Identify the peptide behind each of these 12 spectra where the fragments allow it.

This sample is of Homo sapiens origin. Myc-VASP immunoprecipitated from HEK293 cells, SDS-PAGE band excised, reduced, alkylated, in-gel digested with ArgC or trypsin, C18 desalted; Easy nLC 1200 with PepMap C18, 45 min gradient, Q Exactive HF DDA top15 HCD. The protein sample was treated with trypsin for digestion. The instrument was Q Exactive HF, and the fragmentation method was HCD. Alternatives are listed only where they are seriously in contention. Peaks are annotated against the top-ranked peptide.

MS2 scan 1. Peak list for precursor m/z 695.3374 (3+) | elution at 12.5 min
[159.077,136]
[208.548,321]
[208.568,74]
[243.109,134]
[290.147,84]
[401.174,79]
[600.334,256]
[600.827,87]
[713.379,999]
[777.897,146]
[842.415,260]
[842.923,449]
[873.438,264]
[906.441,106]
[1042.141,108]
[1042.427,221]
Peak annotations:
ion	m/z
y8	873.438
y11^2 +ARV	600.334
y13^2 +PE	713.379
y14^2 +E	777.897
y15^2 +E	842.415
y16^2 +Q	906.441
b2 +SA	159.077
b4 +NQ	401.174
internal-NQ	243.109
y15^2 M+1	842.923
Shortlist: {"SANQEEPEARVPAQSESVR": "90%"}

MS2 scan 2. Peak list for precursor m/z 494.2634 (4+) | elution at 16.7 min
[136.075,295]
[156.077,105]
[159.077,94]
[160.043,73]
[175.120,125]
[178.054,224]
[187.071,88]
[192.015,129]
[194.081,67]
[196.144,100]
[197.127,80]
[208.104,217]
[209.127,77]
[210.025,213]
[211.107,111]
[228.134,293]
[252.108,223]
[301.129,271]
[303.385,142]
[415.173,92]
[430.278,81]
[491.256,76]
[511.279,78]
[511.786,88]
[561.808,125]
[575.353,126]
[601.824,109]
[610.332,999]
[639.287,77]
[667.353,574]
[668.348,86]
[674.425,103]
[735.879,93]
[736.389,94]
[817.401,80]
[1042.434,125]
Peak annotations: -
Shortlist: unidentified

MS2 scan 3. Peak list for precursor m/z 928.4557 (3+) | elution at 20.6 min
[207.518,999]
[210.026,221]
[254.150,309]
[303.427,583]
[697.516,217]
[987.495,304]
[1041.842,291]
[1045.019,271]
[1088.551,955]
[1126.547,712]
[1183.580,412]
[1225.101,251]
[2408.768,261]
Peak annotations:
ion	m/z
y11	1088.551
y18^2	987.495
y19^2 +D	1045.019
y20^2 +Y	1126.547
b3-H2O	254.150
Shortlist: {"ATVM[+15.9949]LYDDGNKRW[+15.9949]LPAGTGPQAFSR": "35%", "none of these": "65%"}

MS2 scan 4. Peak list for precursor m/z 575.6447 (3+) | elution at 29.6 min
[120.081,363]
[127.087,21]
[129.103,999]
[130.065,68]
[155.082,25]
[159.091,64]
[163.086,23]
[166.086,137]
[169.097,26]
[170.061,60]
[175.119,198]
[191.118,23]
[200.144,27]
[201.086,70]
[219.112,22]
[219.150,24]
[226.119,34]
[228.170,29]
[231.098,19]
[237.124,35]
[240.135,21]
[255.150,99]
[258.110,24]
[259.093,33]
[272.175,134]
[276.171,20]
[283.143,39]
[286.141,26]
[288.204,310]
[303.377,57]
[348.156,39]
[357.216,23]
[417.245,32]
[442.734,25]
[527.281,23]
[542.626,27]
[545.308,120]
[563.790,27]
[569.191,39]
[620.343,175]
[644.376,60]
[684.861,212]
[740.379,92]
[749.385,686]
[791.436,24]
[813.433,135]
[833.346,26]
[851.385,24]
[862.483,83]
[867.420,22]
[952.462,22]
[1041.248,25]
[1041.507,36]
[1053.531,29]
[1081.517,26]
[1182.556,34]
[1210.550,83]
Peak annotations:
ion	m/z
y1 +R	175.119
y2 +L	288.204
y3 +E	417.245
y4 +Q	545.308
y5 +V	644.376
y6 +F	791.436
y7 +A	862.483
y9^2 +IE[+21.9819]	563.790
y10^2 +I	620.343
y11^2 +E	684.861
y12^2 +E	749.385
y13^2 +K	813.433
y13^3	542.626
b2 +VK	228.170
b3 +E	357.216
y12-H2O^2	740.379
internal-AF-CO	191.118
internal-AF	219.112
internal-EE-CO	231.098
internal-QE	258.110
internal-EE	259.093
immonium F	120.081
Shortlist: {"VKEEIIEAFVQELR and a sodium ion in place of a proton (+21.982 Da), position not fixed by the fragments": "90%"}

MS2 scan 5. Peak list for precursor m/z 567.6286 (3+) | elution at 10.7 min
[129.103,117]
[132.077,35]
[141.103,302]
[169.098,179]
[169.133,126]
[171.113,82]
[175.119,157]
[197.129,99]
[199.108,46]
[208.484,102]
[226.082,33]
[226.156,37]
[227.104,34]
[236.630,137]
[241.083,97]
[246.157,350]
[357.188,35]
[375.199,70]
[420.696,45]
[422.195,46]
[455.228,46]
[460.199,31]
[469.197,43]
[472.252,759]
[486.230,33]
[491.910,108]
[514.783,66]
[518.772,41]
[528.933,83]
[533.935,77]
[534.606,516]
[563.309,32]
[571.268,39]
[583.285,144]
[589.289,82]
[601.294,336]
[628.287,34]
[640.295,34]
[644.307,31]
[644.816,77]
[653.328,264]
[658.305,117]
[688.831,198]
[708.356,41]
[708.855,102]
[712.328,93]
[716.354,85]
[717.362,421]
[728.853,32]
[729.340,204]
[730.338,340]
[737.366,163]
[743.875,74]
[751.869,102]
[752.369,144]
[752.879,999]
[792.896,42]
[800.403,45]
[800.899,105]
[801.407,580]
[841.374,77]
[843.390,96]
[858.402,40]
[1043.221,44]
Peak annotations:
ion	m/z
y10^2	653.328
y11^2 +Q	717.362
y12^2 +A	752.879
y13^2 +P	801.407
y13^3	534.606
b2 +VP	197.129
y1-H2O	129.103
y10-NH3^2	644.816
y11-H2O^2	708.356
y11-NH3^2	708.855
y12-H2O^2	743.875
y13-NH3^2	792.896
a2	169.133
internal-ESVR	472.252
Shortlist: {"VPAQSESVRRPW[+31.9898]EK": "30%", "none of these": "70%"}

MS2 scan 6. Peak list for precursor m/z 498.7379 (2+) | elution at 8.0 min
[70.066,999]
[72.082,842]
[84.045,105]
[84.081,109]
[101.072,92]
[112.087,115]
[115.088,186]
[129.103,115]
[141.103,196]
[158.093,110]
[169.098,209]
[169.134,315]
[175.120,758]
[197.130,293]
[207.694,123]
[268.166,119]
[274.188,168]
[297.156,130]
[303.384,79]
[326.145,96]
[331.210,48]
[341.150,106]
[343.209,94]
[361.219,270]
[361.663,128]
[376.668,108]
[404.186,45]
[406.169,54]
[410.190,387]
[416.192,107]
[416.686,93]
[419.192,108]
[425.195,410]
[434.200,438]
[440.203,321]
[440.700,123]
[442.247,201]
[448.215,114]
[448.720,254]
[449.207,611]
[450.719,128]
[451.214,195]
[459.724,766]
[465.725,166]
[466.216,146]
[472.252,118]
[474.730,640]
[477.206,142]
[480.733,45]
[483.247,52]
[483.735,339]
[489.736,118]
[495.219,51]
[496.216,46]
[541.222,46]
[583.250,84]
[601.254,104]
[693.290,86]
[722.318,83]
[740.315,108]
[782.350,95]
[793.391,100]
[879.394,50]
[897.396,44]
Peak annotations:
ion	m/z
y1 +R	175.120
y2 +V	274.188
y3 +S	361.219
y5 +SE[+23.9581]	601.254
y8 +PAQ	897.396
y8^2	449.207
b2 +VP	197.130
b3 +A	268.166
y1-NH3	158.093
y3-H2O	343.209
y4-H2O	496.216
y5-H2O	583.250
y7-H2O	782.350
y8-H2O	879.394
y8-H2O^2	440.203
a2	169.134
p-H2O^2	489.736
internal-PA-CO	141.103
internal-PA	169.098
internal-PAQ	297.156
immonium P	70.066
immonium V	72.082
immonium Q-NH3	84.045
immonium Q	101.072
immonium R-NH3	112.087
Shortlist: {"VPAQSESVR plus an aluminium ion in place of three protons (+23.958 Da), site not determined": "90%"}

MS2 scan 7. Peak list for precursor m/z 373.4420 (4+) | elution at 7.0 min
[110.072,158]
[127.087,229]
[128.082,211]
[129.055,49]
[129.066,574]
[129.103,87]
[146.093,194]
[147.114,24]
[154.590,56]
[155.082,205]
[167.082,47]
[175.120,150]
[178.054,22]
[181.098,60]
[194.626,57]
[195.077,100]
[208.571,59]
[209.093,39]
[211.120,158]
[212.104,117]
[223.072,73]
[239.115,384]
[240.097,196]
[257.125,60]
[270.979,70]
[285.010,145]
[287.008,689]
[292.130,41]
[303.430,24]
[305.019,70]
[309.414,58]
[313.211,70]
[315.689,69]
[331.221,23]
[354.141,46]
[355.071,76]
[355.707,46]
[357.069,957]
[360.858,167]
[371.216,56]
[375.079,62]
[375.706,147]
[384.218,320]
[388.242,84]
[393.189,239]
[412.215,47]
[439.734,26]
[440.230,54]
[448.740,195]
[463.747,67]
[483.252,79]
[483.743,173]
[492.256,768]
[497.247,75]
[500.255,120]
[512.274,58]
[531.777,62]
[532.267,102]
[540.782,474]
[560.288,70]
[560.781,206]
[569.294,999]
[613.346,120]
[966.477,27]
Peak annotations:
ion	m/z
y1 +R	175.120
y2 +R	331.221
y4^2 +IE[+57.0215]	315.689
y5^2 +H	384.218
y6^2 +E	448.740
y7^2 +S	492.256
y8^2 +P	540.782
y8^3	360.858
y9^2 +G	569.294
y10^3 +P	412.215
y10^4	309.414
b2 +QQ	257.125
y2-H2O	313.211
y3-NH3	500.255
y4-NH3	613.346
y5-NH3^2	375.706
y6-H2O^2	439.734
y6-NH3^2	440.230
y7-NH3	966.477
y7-H2O^2	483.252
y7-NH3^2	483.743
y8-H2O^2	531.777
y8-NH3^2	532.267
y9-H2O^2	560.288
y9-NH3^2	560.781
b2-H2O	239.115
b2-NH3	240.097
b4-H2O	393.189
internal-PG-CO	127.087
internal-PG	155.082
internal-SEH	354.141
immonium H	110.072
Shortlist: {"QQPGPSEHIE[+57.0215]RR": "55%", "none of these": "45%"}

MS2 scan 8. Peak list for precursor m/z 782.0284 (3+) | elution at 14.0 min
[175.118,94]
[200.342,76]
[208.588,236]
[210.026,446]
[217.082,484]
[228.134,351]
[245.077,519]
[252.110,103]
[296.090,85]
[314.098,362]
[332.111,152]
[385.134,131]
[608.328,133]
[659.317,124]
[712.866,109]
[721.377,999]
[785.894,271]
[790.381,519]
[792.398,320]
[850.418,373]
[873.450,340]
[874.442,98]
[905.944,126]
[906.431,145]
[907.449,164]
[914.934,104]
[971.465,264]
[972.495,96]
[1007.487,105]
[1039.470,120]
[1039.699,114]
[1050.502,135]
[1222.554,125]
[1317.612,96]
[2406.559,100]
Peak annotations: -
Shortlist: no peptide assigned

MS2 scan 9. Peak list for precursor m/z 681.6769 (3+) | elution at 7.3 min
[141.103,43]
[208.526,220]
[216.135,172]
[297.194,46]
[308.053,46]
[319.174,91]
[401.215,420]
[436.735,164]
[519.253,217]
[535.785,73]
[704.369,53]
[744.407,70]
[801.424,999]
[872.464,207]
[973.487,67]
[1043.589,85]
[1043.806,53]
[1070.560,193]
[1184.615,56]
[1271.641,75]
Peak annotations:
ion	m/z
y3 +SGR	319.174
y5 +AE	519.253
y6 +K[+57.0215]	704.369
y7 +P	801.424
y7^2	401.215
y8 +A	872.464
y8^2	436.735
y10 +PT	1070.560
y10^2	535.785
y12 +GG	1184.615
y13 +S	1271.641
b3-H2O	297.194
internal-SK	216.135
Shortlist: {"VSKQEEASGGPTAPK[+57.0215]AESGR": "35%", "none of these": "65%"}

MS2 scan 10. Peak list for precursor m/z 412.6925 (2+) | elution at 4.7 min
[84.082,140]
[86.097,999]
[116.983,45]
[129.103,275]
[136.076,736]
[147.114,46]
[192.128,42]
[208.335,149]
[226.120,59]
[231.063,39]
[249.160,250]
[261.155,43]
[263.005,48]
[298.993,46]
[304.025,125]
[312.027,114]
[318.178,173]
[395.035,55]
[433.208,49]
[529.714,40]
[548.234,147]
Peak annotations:
ion	m/z
y1 +K	147.114
y2 +N	261.155
y3 +G	318.178
y4 +D	433.208
y5 +D	548.234
y1-H2O	129.103
a2	249.160
internal-DD	231.063
immonium K-NH3	84.082
immonium L/I	86.097
immonium Y	136.076
Shortlist: {"LYDDGNK": "99%"}

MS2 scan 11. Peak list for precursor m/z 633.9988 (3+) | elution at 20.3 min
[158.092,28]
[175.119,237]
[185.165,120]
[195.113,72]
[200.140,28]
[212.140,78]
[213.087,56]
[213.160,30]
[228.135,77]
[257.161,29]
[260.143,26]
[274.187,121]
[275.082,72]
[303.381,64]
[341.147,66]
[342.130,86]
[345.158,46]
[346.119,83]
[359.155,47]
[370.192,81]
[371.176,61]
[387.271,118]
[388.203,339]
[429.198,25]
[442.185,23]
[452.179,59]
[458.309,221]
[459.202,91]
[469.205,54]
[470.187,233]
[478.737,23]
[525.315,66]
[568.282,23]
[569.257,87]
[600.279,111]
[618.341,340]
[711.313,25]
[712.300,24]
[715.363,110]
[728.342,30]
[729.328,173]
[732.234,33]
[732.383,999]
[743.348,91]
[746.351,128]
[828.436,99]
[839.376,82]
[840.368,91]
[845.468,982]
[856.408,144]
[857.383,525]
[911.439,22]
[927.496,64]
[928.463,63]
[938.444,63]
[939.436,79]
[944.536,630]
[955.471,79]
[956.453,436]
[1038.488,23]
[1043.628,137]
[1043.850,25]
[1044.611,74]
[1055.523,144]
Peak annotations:
ion	m/z
y1 +R	175.119
y2 +V	274.187
y3 +I	387.271
y4 +A	458.309
y5 +C[+57.0215]	618.341
y6 +N	732.383
y7 +I	845.468
y8 +V	944.536
b2 +KM	260.143
b3 +Q	388.203
b5 +PD	600.279
b6 +Q[+0.9840]	729.328
b7 +Q	857.383
b7^2	429.198
b8 +V	956.453
b9 +V	1055.523
y1-NH3	158.092
y2-NH3	257.161
y6-NH3	715.363
y7-NH3	828.436
b3-H2O	370.192
b3-NH3	371.176
b6-H2O	711.313
b6-NH3	712.300
b7-H2O	839.376
b8-H2O	938.444
b8-NH3	939.436
b9-NH3	1038.488
a8	928.463
internal-VI-CO	185.165
internal-QV-CO	200.140
internal-PD	213.087
internal-VI	213.160
internal-QV	228.135
internal-NC[+57.0215]	275.082
internal-QPD	341.147
internal-PDQ[+0.9840]	342.130
internal-C[+57.0215]AI	345.158
internal-NC[+57.0215]A	346.119
internal-INC[+57.0215]A	459.202
internal-QPDQ[+0.9840]	470.187
internal-PDQ[+0.9840]QV	569.257
Shortlist: {"KMQPDQ[+0.9840]QVVINC[+57.0215]AIVR": "90%", "KMQPDQQ[+0.9840]VVINC[+57.0215]AIVR": "5%"}

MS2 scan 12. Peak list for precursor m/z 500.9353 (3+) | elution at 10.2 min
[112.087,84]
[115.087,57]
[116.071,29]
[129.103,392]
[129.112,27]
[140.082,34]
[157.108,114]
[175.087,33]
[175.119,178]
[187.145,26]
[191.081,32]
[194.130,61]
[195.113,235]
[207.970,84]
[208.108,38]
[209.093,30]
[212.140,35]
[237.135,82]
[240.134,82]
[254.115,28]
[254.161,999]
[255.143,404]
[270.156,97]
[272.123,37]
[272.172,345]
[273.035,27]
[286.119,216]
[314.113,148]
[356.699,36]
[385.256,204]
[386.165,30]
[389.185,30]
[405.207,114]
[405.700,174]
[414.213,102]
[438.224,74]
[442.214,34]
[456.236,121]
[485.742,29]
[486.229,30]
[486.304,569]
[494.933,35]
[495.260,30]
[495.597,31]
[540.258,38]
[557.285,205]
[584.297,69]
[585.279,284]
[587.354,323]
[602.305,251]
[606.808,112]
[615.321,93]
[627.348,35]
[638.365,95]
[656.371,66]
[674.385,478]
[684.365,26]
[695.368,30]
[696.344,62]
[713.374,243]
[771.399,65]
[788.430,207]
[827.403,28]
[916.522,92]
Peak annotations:
ion	m/z
y1 +R	175.119
y2 +P	272.172
y3 +L	385.256
y4 +T	486.304
y5 +T	587.354
y6 +S	674.385
y7 +N	788.430
y8 +K	916.522
b2 +RP	254.161
b3 +W[+15.9949]	456.236
b4 +E	585.279
b5 +K	713.374
b6^2 +N	414.213
b10^2	615.321
y1-H2O	157.108
y2-NH3	255.143
y6-H2O	656.371
y7-NH3	771.399
b2-NH3	237.135
b3-H2O	438.224
b5-H2O	695.368
b5-NH3	696.344
b6-H2O^2	405.207
b6-NH3^2	405.700
b10-NH3^2	606.808
a1	129.112
a4	557.285
p-H2O^3	494.933
p-NH3^3	495.260
immonium R-NH3	112.087
p-NH3^3 M+1	495.597
Shortlist: {"RPW[+15.9949]EKNSTTLPR": "35%", "RP[+15.9949]WEKNSTTLPR": "35%", "none of these": "30%"}